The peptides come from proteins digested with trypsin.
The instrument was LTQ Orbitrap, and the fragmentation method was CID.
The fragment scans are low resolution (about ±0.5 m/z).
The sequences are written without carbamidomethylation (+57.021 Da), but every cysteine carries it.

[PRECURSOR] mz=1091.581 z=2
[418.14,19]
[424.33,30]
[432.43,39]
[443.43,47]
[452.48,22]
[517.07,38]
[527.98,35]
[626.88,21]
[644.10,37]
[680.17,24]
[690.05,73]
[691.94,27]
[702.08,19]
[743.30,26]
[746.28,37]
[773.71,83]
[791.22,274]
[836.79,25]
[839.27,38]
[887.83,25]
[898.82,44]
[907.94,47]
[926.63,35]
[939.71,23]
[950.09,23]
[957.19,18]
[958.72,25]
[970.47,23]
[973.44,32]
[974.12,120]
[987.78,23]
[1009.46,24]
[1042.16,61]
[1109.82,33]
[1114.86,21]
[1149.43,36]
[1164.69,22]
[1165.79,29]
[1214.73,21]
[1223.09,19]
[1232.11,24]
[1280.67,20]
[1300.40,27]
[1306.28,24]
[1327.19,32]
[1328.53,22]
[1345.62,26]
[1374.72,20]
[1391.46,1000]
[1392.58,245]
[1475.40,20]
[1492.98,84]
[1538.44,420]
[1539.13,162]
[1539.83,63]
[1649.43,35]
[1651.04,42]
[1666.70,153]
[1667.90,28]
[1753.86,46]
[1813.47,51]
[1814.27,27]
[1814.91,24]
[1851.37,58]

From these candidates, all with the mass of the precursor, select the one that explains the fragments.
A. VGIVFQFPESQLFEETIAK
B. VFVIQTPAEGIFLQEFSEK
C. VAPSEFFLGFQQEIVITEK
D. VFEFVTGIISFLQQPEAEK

A fits best. b and y ions matched: 15 for A, 1 for B, 2 for C and 2 for D.

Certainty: 0.99
What each peak is: b6 at 644.10 | y6 at 690.05 | b7 at 791.22 | b12-NH3 at 1328.53 | b12 at 1345.62 | y12 at 1391.46 | y12 iso1 at 1392.58 | b13-NH3 at 1475.40 | y13 at 1538.44 | y14 at 1666.70